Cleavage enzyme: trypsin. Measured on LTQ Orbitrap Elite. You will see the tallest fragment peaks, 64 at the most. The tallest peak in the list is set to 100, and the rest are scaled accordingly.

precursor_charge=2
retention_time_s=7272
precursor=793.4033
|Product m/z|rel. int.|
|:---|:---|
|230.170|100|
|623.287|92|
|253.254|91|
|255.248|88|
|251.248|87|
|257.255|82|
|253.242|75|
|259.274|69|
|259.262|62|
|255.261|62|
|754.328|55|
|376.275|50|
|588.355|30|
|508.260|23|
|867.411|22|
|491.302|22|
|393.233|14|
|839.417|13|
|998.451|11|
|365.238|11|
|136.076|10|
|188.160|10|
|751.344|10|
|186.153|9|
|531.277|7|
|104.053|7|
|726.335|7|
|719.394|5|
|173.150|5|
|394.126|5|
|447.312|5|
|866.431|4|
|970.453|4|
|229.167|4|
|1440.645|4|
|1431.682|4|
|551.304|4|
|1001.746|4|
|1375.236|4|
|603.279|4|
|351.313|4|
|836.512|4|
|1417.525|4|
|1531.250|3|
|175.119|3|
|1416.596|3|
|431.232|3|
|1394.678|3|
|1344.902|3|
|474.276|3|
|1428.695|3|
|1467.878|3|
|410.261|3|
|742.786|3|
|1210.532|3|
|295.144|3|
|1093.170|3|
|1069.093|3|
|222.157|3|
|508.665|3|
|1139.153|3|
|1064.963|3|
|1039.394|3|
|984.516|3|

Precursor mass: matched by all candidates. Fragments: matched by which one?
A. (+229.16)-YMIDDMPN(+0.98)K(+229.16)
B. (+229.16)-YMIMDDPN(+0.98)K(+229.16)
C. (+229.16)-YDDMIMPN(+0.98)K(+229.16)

The answer is C. b and y ions matched: 8 for A, 6 for B and 11 for C.

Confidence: almost certain
Peak labels: tag ion (230.170), b3+ (623.287), b4+ (754.328), y1+ (376.275), y3+ (588.355), b2+ (508.260), b5+ (867.411), y2+ (491.302), b1+ (393.233), a5+ (839.417), b6+ (998.451), a1+ (365.238), immonium Y (136.076), immonium M (104.053), a4+ (726.335), y4+ (719.394), a6+ (970.453), y2-NH3+ (474.276), b8+ (1210.532)